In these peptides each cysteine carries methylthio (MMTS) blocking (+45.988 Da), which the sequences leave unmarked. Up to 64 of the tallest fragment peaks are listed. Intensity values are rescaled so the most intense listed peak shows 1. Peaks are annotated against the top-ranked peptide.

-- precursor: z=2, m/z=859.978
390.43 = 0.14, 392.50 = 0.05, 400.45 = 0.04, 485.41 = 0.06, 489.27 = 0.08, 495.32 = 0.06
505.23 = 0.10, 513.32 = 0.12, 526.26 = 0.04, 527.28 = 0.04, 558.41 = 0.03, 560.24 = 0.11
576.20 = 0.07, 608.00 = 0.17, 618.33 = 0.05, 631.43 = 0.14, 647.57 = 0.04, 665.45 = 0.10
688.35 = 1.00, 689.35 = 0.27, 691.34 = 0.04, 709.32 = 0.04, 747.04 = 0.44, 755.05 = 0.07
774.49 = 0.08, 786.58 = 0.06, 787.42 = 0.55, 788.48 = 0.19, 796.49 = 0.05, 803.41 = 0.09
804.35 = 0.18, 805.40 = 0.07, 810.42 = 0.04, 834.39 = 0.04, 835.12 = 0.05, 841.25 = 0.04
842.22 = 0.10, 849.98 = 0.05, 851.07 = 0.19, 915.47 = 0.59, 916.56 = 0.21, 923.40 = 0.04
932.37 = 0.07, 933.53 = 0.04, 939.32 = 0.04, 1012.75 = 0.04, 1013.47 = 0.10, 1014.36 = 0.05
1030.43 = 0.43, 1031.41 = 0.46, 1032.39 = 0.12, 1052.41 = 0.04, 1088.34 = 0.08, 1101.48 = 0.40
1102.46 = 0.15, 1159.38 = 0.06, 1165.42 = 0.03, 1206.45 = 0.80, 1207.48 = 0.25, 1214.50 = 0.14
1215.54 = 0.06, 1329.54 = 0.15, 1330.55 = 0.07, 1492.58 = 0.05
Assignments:
y5 489.27
y6 560.24
y7 631.43
y8 688.35
y9 787.42
y10 915.47
y11 1030.43
y12 1101.48
y13 1214.50
y13++ 608.00
y15 1492.58
y15++ 747.04
y16++ 803.41
b4 505.23
b5 618.33
b7 804.35
b8 932.37
b9 1031.41
b10 1088.34
b11 1159.38
y4 or b3 390.43
y14++ or b13++ 665.45
b9-H2O or y11-NH3 1013.47
y14 or b13 1329.54
p-H2O++ 851.07
y9 isotope 788.48
b7 isotope 805.40
y10 isotope 916.56
b8 isotope 933.53
b9 isotope 1032.39
y12 isotope 1102.46
y13 isotope 1215.54
Proposed peptides:
  LLYDLADKVGAAVGASR (0.99)
Modified residues: none | Theoretical neutral mass: 1717.9363 Da | Matched intensity: 70% | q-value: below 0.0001 | Protein match: Electron transfer flavoprotein subunit alpha (BEMITA_LOCUS13043, A0A9P0AMY5) | Species: Bemisia tabaci

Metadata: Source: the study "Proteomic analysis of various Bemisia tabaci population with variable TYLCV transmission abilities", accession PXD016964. Origin (species): Bemisia tabaci. Experimental condition: material: whole adult insects; medium: cotton seedlings. Protease used: trypsin. Acquisition was done on LTQ Orbitrap Velos. MS2 resolution: low (0.5 m/z tolerance).